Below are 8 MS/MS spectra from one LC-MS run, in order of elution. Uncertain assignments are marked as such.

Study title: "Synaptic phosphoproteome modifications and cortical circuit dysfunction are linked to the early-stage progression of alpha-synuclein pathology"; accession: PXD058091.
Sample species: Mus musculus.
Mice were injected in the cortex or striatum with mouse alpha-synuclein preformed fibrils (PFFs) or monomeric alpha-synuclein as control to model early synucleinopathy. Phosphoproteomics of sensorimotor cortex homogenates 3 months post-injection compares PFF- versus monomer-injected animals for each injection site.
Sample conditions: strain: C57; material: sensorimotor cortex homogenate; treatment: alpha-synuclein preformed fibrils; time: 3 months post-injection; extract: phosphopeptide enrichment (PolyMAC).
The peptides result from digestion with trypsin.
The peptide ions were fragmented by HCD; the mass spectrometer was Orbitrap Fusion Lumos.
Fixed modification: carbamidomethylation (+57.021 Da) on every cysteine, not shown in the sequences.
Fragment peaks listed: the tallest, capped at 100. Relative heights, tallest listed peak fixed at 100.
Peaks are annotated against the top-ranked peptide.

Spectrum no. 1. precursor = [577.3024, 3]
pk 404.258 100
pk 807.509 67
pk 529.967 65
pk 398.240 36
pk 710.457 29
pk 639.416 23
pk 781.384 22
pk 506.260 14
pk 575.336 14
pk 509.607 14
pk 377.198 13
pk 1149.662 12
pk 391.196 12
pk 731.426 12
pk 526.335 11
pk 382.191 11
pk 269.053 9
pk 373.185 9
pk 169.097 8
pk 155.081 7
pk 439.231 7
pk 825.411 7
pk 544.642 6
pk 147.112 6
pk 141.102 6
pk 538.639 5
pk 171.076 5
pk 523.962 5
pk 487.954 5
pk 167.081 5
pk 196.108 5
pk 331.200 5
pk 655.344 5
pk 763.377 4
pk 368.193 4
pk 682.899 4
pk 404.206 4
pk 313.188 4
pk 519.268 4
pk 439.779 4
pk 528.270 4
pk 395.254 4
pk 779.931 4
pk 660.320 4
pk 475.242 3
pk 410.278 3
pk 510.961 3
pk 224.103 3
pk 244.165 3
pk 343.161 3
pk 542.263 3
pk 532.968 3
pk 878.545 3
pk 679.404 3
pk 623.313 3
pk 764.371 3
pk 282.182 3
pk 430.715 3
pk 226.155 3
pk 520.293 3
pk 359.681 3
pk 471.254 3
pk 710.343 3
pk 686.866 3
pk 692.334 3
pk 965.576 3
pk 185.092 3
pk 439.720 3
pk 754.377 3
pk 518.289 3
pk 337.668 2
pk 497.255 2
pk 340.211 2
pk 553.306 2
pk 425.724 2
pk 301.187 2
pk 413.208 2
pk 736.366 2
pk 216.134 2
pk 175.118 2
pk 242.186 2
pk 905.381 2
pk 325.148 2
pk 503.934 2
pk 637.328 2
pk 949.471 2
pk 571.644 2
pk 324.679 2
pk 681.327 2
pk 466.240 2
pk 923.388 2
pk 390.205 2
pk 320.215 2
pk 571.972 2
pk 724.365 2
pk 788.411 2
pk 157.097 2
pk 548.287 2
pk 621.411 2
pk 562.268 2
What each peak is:
147.112 y1
244.165 y2
301.187 y3
398.240 y4
526.335 y5
639.416 y6
320.215 y6++
710.457 y7
807.509 y8
404.258 y8++
878.545 y9
439.779 y9++
965.576 y10
1149.662 y12
575.336 y12++
682.899 y14++
731.426 y15++
487.954 y15+++
269.053 b2
923.388 b9
226.155 y2-H2O
171.076 b2-H3PO4
754.377 b8-H3PO4
825.411 b9-H3PO4
905.381 b9-H2O
413.208 b9-H3PO4++
497.255 b11-H3PO4++
544.642 parent-H3PO4+++
141.102 internal-AP-CO
155.081 internal-PG
157.097 internal-PS-CO
167.081 internal-PS-H2O
169.097 internal-AP
185.092 internal-PS
216.134 internal-SK
242.186 internal-LK
282.182 internal-PAL
313.188 internal-PSK
343.161 internal-PSSA
410.278 internal-PALK
Sequences that fit:
  TS[+79.9663]PSKPSSAPALKPGPK | strong
  T[+79.9663]SPSKPSSAPALKPGPK | very weak
Modified residues: phosphorylation on S2 | Chemical formula: C73H125N20O26P | Theoretical neutral mass: 1728.8812 Da | Error: +2.4 ppm | Matched intensity: 57% | Measured neutral mass: 1728.885 Da

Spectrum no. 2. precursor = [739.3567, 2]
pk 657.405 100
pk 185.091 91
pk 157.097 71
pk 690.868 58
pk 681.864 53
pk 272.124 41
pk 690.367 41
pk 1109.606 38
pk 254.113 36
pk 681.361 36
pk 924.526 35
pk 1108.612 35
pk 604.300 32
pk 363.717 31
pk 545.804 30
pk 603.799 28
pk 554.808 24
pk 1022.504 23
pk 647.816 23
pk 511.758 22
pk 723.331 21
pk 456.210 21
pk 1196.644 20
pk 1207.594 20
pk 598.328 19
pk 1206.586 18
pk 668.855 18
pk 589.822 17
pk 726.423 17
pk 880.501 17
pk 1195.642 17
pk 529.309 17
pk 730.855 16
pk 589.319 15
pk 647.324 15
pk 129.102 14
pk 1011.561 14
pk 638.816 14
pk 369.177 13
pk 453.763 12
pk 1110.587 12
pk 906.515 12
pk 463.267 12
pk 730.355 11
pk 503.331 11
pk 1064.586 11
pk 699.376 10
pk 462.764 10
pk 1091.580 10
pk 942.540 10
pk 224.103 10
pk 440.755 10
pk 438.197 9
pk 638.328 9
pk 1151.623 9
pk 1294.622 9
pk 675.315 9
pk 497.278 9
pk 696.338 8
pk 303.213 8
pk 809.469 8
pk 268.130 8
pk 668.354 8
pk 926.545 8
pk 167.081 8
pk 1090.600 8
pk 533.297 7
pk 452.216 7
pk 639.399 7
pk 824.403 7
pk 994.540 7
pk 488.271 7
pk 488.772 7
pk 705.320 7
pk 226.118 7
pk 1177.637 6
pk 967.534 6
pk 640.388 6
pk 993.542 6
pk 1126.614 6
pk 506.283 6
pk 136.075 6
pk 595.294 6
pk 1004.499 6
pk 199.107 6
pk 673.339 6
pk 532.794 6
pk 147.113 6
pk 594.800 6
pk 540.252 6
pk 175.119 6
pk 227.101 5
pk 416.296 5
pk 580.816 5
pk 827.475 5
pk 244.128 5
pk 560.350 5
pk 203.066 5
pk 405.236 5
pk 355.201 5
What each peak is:
147.113 y1
303.213 y2
416.296 y3
503.331 y4
560.350 y5
657.405 y6
824.403 y7
1022.504 y9
511.758 y9++
1206.586 y11
603.799 y11++
647.324 y12++
185.091 b2
272.124 b3
369.177 b4
456.210 b5
129.102 y1-H2O
639.399 y6-H2O
640.388 y6-NH3
726.423 y7-H3PO4
363.717 y7-H3PO4++
827.475 y8-H3PO4
924.526 y9-H3PO4
1004.499 y9-H2O
462.764 y9-H3PO4++
1011.561 y10-H3PO4
506.283 y10-H3PO4++
1108.612 y11-H3PO4
554.808 y11-H3PO4++
594.800 y11-H2O++
595.294 y11-NH3++
1195.642 y12-H3PO4
598.328 y12-H3PO4++
167.081 b2-H2O
254.113 b3-H2O
438.197 b5-H2O
723.331 b8-H3PO4
157.097 a2
244.128 a3
690.367 parent-H3PO4++
730.355 parent-H2O++
730.855 parent-NH3++
199.107 internal-PT
604.300 y11++ isotope
690.868 parent-H3PO4++ isotope
1109.606 y11-H3PO4 isotope
1196.644 y12-H3PO4 isotope
1207.594 y11 isotope
Sequences that fit:
  SPSPSPTS[+79.9663]PGSLRK | very strong
Modified residues: phosphorylation on S8 | Chemical formula: C59H101N18O24P | Theoretical neutral mass: 1476.6974 Da | Error: +1.0 ppm | Matched intensity: 65% | Measured neutral mass: 1476.699 Da

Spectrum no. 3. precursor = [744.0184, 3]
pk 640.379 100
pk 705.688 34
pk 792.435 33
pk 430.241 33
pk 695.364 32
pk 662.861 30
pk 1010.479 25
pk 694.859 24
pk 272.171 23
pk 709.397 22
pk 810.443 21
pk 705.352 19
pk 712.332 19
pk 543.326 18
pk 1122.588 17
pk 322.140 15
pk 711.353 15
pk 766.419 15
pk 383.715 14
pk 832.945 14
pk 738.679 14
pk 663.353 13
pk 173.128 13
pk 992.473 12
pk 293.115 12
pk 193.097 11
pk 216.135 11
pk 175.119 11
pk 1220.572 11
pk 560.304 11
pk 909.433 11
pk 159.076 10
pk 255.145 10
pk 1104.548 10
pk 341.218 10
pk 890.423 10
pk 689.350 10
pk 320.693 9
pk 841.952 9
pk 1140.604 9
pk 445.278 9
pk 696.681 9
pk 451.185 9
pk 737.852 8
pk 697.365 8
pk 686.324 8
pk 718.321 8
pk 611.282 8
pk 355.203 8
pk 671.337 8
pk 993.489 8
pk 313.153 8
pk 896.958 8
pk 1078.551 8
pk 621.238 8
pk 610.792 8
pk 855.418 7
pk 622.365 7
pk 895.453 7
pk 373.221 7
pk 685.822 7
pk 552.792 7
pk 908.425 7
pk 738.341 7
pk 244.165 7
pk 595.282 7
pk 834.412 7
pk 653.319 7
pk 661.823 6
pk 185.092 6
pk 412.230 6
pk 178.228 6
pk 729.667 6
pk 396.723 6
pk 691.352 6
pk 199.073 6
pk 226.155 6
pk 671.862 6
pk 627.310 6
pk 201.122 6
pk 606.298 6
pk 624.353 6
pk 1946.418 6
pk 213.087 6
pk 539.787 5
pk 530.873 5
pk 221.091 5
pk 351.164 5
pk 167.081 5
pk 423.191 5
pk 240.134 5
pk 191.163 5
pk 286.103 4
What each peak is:
175.119 y1
272.171 y2
373.221 y3
430.241 y4
543.326 y5
640.379 y6
320.693 y6++
908.425 y8
1220.572 y11
610.792 y11++
159.076 b2
322.140 b3
451.185 b4
895.453 b8
1010.479 b9
661.823 b12++
712.332 b13++
255.145 y2-NH3
412.230 y4-H2O
622.365 y6-H2O
709.397 y7-H3PO4
810.443 y8-H3PO4
1122.588 y11-H3PO4
992.473 b9-H2O
423.191 a4
711.353 parent-H3PO4+++
738.341 parent-NH3+++
167.081 internal-PS-H2O
185.092 internal-PS
193.097 internal-GY-CO
213.087 internal-DP
216.135 internal-SK
221.091 internal-GY
293.115 internal-YE
313.153 internal-PSQ
445.278 internal-TSKK
738.679 parent-NH3+++ isotope
Sequences that fit:
  TGYETSKKDPSQTS[+79.9663]PLGTPR | very strong
Modified residues: phosphorylation on S14 | Chemical formula: C91H149N26O37P | Theoretical neutral mass: 2229.0315 Da | Error: +0.9 ppm | Matched intensity: 48% | Measured neutral mass: 2229.033 Da

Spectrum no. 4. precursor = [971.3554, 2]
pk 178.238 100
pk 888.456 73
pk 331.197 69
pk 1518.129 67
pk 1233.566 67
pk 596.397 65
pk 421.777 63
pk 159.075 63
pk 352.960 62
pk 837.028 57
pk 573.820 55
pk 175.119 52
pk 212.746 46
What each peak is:
331.197 y3
888.456 y8
1233.566 y11
159.075 b2
Sequences that fit:
  SAS[+79.9663]S[+79.9663]DTSEELNSQDSPK | weak
  S[+79.9663]ASS[+79.9663]DTSEELNSQDSPK | very weak
  S[+79.9663]AS[+79.9663]SDTSEELNSQDSPK | very weak
  SASS[+79.9663]DT[+79.9663]SEELNSQDSPK | very weak
Measured neutral mass: 1940.696 Da

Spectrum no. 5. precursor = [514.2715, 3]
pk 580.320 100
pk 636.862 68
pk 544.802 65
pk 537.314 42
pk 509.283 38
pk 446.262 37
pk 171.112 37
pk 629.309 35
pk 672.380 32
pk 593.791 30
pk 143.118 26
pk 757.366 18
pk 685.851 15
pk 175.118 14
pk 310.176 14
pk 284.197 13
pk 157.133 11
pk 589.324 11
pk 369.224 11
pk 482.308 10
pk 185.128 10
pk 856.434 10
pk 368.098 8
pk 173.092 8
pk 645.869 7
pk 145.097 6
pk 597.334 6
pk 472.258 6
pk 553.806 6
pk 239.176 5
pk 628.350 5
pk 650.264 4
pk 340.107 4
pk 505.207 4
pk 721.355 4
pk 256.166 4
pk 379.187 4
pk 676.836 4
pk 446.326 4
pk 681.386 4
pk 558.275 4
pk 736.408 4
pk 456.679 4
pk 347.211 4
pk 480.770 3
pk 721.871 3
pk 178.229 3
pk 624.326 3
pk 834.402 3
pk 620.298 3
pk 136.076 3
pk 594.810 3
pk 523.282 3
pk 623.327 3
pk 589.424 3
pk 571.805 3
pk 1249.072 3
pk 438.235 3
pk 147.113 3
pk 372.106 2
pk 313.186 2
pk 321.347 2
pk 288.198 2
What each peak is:
175.118 y1
537.314 y5
347.211 y6++
446.262 y8++
558.275 y10++
593.791 y11++
629.309 y12++
685.851 y13++
171.112 b2
284.197 b3
480.770 y9-H3PO4++
509.283 y10-H3PO4++
544.802 y11-H3PO4++
580.320 y12-H3PO4++
620.298 y12-H2O++
636.862 y13-H3PO4++
672.380 y14-H3PO4++
143.118 a2
157.133 internal-AL-CO
185.128 internal-AL
256.166 internal-ALA
313.186 internal-LAAG
Sequences that fit:
  VALAAGS[+79.9663]PTRPPPAR | very strong
Modified residues: phosphorylation on S7 | Chemical formula: C64H110N21O21P | Theoretical neutral mass: 1539.7923 Da | Error: +0.3 ppm | Matched intensity: 73% | Measured neutral mass: 1539.793 Da
Probable co-eluting peptide: TAVCDIPPR, 2+, precursor 514.76. Ions: b2 173.092, y3 369.224, y4 482.308, y5 597.334, y6 757.366, y7 856.434

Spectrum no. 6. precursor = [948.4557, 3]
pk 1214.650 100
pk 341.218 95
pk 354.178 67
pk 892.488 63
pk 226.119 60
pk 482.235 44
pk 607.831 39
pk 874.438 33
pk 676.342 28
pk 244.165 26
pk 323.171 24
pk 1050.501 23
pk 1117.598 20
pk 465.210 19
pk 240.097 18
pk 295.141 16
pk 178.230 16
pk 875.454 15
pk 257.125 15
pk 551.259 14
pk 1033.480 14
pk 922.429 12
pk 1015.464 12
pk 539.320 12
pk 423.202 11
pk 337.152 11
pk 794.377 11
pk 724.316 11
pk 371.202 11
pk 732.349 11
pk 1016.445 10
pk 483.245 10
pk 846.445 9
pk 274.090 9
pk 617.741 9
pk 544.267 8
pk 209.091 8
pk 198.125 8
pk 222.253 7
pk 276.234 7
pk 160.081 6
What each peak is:
244.165 y2
341.218 y3
539.320 y5
892.488 y8
1117.598 y10
1214.650 y11
607.831 y11++
875.454 y8-NH3
354.178 b5-H3PO4
482.235 b6-H3PO4
794.377 b9-H3PO4
922.429 b10-H3PO4
1050.501 b11-H3PO4
198.125 internal-PQ-CO
226.119 internal-PQ
257.125 internal-QQ
323.171 internal-QPP
676.342 internal-PQQQPP
Sequences that fit:
  GS[+79.9663]GVAQSPQQQPQQQPPQPQQPTPPK | moderate
  GSGVAQS[+79.9663]PQQQPQQQPPQPQQPTPPK | very weak
Measured neutral mass: 2842.345 Da

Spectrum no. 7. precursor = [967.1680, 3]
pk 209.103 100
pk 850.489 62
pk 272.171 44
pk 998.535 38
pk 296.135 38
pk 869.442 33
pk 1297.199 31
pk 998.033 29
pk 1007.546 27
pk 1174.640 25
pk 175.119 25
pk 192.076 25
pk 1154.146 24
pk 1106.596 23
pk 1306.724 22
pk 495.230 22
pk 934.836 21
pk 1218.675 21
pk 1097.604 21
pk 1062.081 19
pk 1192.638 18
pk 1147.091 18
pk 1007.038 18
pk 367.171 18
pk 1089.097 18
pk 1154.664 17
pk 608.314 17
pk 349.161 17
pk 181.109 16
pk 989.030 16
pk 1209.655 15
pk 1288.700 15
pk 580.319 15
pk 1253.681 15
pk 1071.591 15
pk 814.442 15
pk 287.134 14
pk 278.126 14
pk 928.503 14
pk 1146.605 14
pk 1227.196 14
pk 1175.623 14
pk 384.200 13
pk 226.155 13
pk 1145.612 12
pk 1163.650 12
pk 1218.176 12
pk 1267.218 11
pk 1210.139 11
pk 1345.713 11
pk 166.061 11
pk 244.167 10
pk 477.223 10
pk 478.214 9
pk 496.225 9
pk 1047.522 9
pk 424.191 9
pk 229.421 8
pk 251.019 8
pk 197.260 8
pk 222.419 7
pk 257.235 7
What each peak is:
175.119 y1
850.489 y8
209.103 b2
296.135 b3
367.171 b4
495.230 b5
608.314 b6
814.442 b15++
1174.640 y12-H3PO4
998.033 y19-H3PO4++
1062.081 y20-H3PO4++
1097.604 y21-H3PO4++
1154.146 y22-H3PO4++
1218.176 y23-H3PO4++
1253.681 y24-H3PO4++
1297.199 y25-H3PO4++
278.126 b3-H2O
349.161 b4-H2O
477.223 b5-H2O
181.109 a2
580.319 a6
226.155 internal-KP
287.134 internal-SAQ
424.191 internal-HSAQ
998.535 y19-H3PO4++ isotope
1218.675 y23-H3PO4++ isotope
Sequences that fit:
  AHSAQIAKPIRPGHYPASS[+79.9663]PTAVHAVR | moderate
  AHSAQIAKPIRPGHYPAS[+79.9663]SPTAVHAVR | very weak
Measured neutral mass: 2898.482 Da

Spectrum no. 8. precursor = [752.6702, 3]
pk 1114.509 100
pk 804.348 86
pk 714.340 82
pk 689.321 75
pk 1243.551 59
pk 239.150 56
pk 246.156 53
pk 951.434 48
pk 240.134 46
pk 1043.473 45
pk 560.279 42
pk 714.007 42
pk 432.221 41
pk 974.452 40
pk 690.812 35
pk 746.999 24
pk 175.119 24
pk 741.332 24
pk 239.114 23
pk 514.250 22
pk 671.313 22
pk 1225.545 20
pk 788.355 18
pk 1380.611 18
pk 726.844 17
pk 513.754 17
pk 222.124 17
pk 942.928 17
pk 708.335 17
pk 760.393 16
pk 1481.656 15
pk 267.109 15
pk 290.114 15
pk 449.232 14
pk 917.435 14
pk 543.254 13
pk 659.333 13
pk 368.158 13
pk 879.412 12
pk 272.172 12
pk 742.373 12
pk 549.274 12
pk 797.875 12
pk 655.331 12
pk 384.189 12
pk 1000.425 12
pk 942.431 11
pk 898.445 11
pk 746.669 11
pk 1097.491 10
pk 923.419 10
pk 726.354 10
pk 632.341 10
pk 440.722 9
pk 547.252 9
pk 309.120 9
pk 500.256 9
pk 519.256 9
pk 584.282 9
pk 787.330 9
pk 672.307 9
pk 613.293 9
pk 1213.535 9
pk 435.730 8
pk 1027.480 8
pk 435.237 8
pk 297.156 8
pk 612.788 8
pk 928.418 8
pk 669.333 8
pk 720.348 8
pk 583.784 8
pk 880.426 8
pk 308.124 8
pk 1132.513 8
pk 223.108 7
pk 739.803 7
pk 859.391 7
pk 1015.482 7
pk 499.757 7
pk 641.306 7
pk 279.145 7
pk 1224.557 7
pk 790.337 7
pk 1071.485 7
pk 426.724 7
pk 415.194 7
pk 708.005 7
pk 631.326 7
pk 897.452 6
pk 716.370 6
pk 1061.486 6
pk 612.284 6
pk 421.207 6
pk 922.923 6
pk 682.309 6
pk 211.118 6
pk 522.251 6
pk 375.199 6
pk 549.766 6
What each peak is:
175.119 y1
246.156 y2
375.199 y3
432.221 y4
560.279 y5
689.321 y6
804.348 y7
917.435 y8
974.452 y9
739.803 y13++
1000.425 y18++
415.194 y4-NH3
543.254 y5-NH3
671.313 y6-H2O
787.330 y7-NH3
1043.473 y10-H3PO4
1114.509 y11-H3PO4
1243.551 y12-H3PO4
1380.611 y13-H3PO4
690.812 y13-H3PO4++
1481.656 y14-H3PO4
741.332 y14-H3PO4++
797.875 y15-H3PO4++
879.412 y16-H3PO4++
922.923 y17-H3PO4++
951.434 y18-H3PO4++
1015.482 y19-H3PO4++
239.150 b2-H2O
240.134 b2-NH3
297.156 b3-NH3
384.189 b4-NH3
547.252 b5-NH3
760.393 b7-H2O
897.452 b8-H2O
898.445 b8-NH3
449.232 b8-H2O++
1027.480 b9-NH3
513.754 b9-H2O++
514.250 b9-NH3++
549.274 b10-H2O++
549.766 b10-NH3++
746.669 parent-H2O+++
746.999 parent-NH3+++
211.118 internal-TH-CO
239.114 internal-TH
267.109 internal-HE
290.114 internal-GSY-H2O
308.124 internal-GSY
368.158 internal-THE
421.207 internal-GSYL
923.419 y17-H3PO4++ isotope
Sequences that fit:
  QKGSYLTHEAS[+79.9663]GLDEQGEAR | strong
Modified residues: phosphorylation on S11 | Chemical formula: C90H143N28O38P | Theoretical neutral mass: 2254.9856 Da | Error: +1.4 ppm | Matched intensity: 68% | Measured neutral mass: 2254.989 Da